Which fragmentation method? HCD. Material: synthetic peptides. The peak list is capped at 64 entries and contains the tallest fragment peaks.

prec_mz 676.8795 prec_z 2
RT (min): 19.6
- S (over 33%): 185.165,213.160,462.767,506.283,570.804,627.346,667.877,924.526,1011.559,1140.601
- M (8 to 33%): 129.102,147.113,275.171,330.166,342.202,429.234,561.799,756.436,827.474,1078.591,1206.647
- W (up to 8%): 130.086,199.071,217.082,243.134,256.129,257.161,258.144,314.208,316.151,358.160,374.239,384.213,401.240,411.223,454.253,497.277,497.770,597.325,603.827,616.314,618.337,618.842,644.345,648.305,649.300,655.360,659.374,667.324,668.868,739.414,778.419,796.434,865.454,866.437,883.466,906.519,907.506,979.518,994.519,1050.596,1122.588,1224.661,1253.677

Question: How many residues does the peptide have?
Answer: 12 residues.

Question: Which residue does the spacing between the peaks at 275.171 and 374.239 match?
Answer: The spacing comes out at 99.068. That corresponds to valine (V), residue mass 99.068.

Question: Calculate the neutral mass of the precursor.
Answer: With 1.00728 as the proton mass, (m/z − 1.00728) × 2 = 1351.744 Da.

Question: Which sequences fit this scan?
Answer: VLESPAPREVQK
Est. probability: 0.99
Close rivals: none close

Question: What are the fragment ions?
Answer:
147.113	y1
275.171	y2
374.239	y3
756.436	y6
827.474	y7
924.526	y8
462.767	y8++
1011.559	y9
506.283	y9++
1140.601	y10
570.804	y10++
1253.677	y11
627.346	y11++
213.160	b2
342.202	b3
429.234	b4
597.325	b6
979.518	b9
1078.591	b10
1206.647	b11
603.827	b11++
129.102	y1-H2O
130.086	y1-NH3
257.161	y2-H2O
258.144	y2-NH3
739.414	y6-NH3
906.519	y8-H2O
907.506	y8-NH3
454.253	y8-NH3++
497.277	y9-H2O++
497.770	y9-NH3++
1122.588	y10-H2O
561.799	y10-H2O++
618.337	y11-H2O++
411.223	b4-H2O
185.165	a2
314.208	a3
401.240	a4
1050.596	a10
667.877	precursor-H2O++
199.071	internal ES-H2O
217.082	internal ES
243.134	internal LE
256.129	internal SPA
330.166	internal LES
618.842	y11-H2O++ M+1

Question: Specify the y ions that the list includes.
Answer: y1, y2, y3, y6, y7, y8, y9, y10 and y11.

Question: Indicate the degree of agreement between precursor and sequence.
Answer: The error is -1.1 ppm, given a calculated m/z of 676.8803.

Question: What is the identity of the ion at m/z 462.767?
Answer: m/z 462.767: y8++, the last 8 residues (PAPREVQK), charge 2+.